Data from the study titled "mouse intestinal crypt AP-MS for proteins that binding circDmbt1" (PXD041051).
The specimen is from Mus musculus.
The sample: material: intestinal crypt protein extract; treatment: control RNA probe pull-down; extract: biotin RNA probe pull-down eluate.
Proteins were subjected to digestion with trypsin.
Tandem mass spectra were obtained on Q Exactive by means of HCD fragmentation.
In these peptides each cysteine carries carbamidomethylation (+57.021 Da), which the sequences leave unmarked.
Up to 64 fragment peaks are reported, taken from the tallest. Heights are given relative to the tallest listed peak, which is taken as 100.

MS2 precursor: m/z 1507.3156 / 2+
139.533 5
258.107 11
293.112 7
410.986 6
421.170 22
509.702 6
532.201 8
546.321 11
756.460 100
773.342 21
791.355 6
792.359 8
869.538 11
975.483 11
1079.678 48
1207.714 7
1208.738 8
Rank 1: EQYEQILAFVQGTVAEGAPIIPISAQLK (confidence 0.90)
Modifications: none
Theoretical neutral mass: 3012.6172 Da
Precursor error: -0.2 ppm
Intensity explained: 87%
Bonds covered: 8 of 27
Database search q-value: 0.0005
Residues whose order the peaks leave open: E1-Q2, E4-I6, L7-A8, F9-A18, P19-I20, P22-I23, S24-K28
What each peak is: y7 at 756.460; y10 at 1079.678; b3 at 421.170; b6-H2O at 773.342; y5 at 546.321; b8 at 975.483; y8 at 869.538; b2 at 258.107; b4-H2O at 532.201; internal-YE at 293.112; b6 at 791.355